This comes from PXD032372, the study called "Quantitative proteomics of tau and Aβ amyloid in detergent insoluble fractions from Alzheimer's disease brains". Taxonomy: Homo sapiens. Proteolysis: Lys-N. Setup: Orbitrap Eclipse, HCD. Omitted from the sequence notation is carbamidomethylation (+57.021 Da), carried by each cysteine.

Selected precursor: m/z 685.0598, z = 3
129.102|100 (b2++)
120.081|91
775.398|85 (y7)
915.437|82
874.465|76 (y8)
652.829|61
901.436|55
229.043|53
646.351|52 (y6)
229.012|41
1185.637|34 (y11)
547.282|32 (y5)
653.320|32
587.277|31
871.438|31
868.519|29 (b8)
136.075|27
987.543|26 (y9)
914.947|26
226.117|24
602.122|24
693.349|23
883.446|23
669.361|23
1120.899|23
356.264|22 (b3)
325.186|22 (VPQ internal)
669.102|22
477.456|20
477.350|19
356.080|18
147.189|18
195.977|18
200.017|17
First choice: KKVPQVSTPTLVEVSRN(+0.98)LG, 0.85
Modified residues: deamidation on N17
Precursor error: -0.2 ppm
Explained intensity: 37%
Bond coverage: 8 of 18
Protein: Albumin (ALB, P02768)
Stretches of unproven order: P4-T8, P9-T10, S15-G19